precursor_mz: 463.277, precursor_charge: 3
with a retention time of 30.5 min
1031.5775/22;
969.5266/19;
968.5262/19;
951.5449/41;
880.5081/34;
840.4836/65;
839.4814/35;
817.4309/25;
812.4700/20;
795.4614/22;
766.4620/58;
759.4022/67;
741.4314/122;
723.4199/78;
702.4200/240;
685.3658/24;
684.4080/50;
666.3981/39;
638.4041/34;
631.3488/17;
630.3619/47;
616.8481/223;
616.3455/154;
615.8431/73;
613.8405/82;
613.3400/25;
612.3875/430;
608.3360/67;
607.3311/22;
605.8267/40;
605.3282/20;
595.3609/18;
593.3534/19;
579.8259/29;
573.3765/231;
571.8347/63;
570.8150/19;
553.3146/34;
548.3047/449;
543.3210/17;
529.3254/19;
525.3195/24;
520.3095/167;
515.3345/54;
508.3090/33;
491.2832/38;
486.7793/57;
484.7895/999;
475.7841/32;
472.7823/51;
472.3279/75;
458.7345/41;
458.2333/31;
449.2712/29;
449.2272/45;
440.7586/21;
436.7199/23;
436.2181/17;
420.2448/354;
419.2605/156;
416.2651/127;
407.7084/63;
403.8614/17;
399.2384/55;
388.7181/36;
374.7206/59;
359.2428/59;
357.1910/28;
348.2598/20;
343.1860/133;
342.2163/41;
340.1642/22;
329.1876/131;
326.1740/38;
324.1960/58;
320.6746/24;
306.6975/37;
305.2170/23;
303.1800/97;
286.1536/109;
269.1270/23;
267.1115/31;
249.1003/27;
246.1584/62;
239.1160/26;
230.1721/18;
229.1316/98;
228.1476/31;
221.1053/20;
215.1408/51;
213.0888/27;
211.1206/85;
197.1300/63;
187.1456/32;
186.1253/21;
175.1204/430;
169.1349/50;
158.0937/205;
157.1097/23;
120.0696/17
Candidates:
1) (+304.21)-DAREPVIGAR (confident)
Mods: a TMTpro tag on the N-terminus
Elemental formula: C53[13C]7H103N17[15N]2O18
Calculated mass: 1386.7904 Da
Matched intensity: 52%
Cleavages seen: 9 of 9
Protein match: Chitinase domain-containing protein 1 (Chid1, Q922Q9)
Location: 311-320
Organism: Mus musculus
Measured neutral mass: 1386.809 Da
Residues the ladder does not order: none
Assignments: 157.1097 = y1-H2O | 158.0937 = y1-NH3 | 169.1349 = internal-PV-CO | 175.1204 = y1 | 197.1300 = internal-PV | 228.1476 = y2-H2O | 229.1316 = y2-NH3 | 246.1584 = y2 | 286.1536 = y3-NH3 | 303.1800 = y3 | 305.2170 = tag ion | 306.6975 = y6++ | 324.1960 = b3++ | 326.1740 = internal-EPV | 357.1910 = internal-ARE | 388.7181 = b4++ | 399.2384 = y4-NH3 | 416.2651 = y4 | 420.2448 = b1 | 440.7586 = y8-NH3++ | 449.2712 = y8++ | 475.7841 = y9-H2O++ | 484.7895 = y9++ | 486.7793 = b6++ | 491.2832 = b2 | 515.3345 = y5 | 543.3210 = b7++ | 571.8347 = b8++ | 595.3609 = y6-NH3 | 612.3875 = y6 | 630.3619 = b3-NH3 | 723.4199 = y7-H2O | 741.4314 = y7 | 759.4022 = b4-NH3 | 880.5081 = y8-NH3 | 951.5449 = y9-NH3
Probable second peptide in the scan: (+304.21)-NEHETLLAR (3+), giving 359.2428 = y3 | 472.3279 = y4 | 548.3047 = b2 | 573.3765 = y5 | 685.3658 = b3 | 702.4200 = y6 | 839.4814 = y7 | 968.5262 = y8

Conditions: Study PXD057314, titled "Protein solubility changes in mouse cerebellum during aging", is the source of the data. The sample was obtained from Mus musculus. The sample: run type: fraction series; material: cerebellum; fraction: 42. The digest was prepared with trypsin. For these measurements the instrument was Orbitrap Exploris 480 and fragmentation was done by HCD.